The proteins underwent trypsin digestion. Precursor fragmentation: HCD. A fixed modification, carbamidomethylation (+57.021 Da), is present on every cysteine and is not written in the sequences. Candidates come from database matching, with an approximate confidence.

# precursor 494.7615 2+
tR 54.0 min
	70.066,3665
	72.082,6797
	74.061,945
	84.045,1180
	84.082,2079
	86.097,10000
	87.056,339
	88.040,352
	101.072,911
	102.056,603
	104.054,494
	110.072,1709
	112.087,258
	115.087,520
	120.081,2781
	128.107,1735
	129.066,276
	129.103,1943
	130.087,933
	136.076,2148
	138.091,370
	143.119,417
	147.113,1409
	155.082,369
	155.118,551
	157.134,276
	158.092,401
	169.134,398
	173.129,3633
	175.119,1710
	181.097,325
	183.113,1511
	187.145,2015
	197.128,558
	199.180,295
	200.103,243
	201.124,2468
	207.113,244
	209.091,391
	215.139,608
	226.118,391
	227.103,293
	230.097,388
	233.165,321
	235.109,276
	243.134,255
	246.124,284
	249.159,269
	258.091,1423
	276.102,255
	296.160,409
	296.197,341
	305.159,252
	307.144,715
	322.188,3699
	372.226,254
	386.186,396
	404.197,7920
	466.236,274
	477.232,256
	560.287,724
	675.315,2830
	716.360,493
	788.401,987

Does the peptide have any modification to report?
Yes. Reportable: deamidation on N4.

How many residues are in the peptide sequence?
9 residues in total.

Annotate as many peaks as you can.
immonium P: 70.066
immonium V: 72.082
immonium T: 74.061
immonium K-NH3: 84.082
immonium L/I: 86.097
y1-H2O: 129.103
y1-NH3: 130.087
y1: 147.113
VP-CO internal: 169.134
a2: 173.129
b2-H2O: 183.113
TL-CO internal: 187.145
VP internal: 197.128
b2: 201.124
TL internal: 215.139
PC-CO internal: 230.097
PC internal: 258.091
b3-H2O: 296.197
y2: 307.144
y7-NH3++: 386.186
y3: 404.197
y5: 560.287
y6: 675.315
y7: 788.401

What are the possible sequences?
VTLN[Deamidated]GVPCK (prob. 99%)

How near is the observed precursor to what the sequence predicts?
The theoretical m/z is 494.7602, which gives an error of +2.6 ppm.

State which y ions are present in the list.
y1, y2, y3, y5, y6 and y7.

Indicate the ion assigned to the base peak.
At m/z 86.097: immonium L/I, corresponding to the immonium ion of leucine or isoleucine.

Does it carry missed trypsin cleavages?
Zero.